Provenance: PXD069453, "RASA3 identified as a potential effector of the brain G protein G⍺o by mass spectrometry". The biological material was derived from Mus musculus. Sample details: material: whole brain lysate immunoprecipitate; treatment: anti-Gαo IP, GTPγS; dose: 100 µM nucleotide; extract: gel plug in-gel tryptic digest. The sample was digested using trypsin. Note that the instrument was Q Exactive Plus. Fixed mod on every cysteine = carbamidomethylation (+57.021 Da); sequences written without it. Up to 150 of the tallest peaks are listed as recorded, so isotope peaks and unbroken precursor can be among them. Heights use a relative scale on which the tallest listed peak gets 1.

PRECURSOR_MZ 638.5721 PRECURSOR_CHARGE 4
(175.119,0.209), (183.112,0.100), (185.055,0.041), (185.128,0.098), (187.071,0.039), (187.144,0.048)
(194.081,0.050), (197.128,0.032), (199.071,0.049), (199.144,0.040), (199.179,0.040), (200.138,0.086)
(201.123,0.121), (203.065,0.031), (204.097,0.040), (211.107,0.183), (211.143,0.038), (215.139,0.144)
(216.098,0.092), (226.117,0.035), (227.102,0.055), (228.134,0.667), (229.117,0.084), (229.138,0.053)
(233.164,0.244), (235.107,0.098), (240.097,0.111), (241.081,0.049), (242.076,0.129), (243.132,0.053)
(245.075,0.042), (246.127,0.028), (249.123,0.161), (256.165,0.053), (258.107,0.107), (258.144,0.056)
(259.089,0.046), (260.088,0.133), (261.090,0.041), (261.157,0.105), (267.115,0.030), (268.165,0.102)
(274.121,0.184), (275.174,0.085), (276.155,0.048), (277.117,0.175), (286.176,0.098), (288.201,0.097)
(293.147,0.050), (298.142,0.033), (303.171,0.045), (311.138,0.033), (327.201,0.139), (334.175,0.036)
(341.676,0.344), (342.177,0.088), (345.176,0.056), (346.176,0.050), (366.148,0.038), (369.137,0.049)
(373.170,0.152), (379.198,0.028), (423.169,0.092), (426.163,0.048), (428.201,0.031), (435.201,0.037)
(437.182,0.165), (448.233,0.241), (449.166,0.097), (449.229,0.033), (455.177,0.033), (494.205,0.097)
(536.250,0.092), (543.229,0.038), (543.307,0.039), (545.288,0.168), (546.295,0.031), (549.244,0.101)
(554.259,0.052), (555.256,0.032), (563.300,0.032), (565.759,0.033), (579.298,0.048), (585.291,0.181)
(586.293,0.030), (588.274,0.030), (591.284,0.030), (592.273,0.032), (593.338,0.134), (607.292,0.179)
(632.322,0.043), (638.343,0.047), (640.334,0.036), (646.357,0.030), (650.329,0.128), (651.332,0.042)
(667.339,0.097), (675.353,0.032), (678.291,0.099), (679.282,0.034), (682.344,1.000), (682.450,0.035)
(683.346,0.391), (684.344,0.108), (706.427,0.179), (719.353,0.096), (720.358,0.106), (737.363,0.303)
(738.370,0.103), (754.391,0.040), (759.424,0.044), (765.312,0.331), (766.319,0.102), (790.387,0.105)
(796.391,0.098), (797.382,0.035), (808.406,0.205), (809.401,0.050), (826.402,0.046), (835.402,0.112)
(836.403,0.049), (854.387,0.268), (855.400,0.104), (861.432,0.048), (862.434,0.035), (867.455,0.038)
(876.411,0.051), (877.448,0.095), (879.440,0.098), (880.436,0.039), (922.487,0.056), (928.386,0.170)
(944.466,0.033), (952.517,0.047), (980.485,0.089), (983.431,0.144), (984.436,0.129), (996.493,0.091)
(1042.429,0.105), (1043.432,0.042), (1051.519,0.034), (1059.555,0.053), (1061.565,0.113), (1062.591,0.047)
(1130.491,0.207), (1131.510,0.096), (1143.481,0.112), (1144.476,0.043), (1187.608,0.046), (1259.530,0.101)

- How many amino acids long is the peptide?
  Residues: 21.

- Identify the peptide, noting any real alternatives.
  VQVVSIKDYFLEFEGDPHCLR, probability 0.99

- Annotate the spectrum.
  175.12: y1
200.14: a2
211.11: b2-NH3
228.13: b2
229.14: b2 isotope
268.17: int. VVS-H2O
286.18: int. VVS
288.20: y2
293.15: y4^2
327.20: b3
341.68: y5^2
342.18: y5^2 isotope
426.16: int. DYF
448.23: y3
449.17: int. FEGD
554.26: int. KDYF
565.76: y9^2
585.29: y4
586.29: y4 isotope
678.29: y11-NH3^2
682.34: y5
683.35: y5 isotope
684.34: y5 2nd isotope
797.38: y6
854.39: y7
983.43: y8
984.44: y8 isotope
1130.49: y9
1259.53: y10
Further peaks fit a co-eluting peptide: LCYVALDFEQEMATAASSSSLEK, charge 4, m/z 638.30; its peaks: b2 274.12, y2 276.16, b3 437.18, b4 536.25, y5 563.30, b5 607.29, y6 650.33, y7 737.36, y8 808.41, b7 835.40, y9 879.44, y10 980.49, y11 1051.52